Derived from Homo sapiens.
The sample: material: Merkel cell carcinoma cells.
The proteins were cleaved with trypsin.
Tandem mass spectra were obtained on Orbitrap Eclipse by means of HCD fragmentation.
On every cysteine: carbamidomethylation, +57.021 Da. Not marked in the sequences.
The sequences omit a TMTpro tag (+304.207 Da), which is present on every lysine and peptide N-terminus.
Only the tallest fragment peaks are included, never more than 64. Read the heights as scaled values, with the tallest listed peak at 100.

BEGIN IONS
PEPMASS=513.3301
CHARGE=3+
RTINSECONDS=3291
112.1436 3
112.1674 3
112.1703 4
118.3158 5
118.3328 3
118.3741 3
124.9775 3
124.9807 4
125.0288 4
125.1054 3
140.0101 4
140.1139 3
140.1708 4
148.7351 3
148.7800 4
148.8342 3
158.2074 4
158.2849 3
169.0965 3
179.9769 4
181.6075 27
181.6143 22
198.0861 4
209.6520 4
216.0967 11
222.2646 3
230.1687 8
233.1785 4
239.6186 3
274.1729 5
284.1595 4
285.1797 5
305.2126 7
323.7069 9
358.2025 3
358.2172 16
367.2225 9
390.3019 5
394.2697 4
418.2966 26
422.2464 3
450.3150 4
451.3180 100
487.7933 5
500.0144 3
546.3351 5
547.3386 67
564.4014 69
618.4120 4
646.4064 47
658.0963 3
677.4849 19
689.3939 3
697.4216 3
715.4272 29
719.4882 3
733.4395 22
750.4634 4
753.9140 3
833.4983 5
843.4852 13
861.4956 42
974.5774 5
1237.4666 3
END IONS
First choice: IEVSQLLK
Conf.: medium
Other possibilities: LEVSQILK (very low)
Peak identities for the first candidate: 451.32 [y1 +K], 564.40 [y2 +L], 677.48 [y3 +L], 418.30 [b1 +I], 547.34 [b2 +E], 646.41 [b3 +V], 733.44 [b4 +S], 861.50 [b5 +Q], 974.58 [b6 +L], 715.43 [b4-H2O], 843.49 [b5-H2O], 390.30 [a1], 618.41 [a3], 833.50 [a5], 198.09 [internal SQ-H2O], 216.10 [internal SQ], 305.21 [tag ion]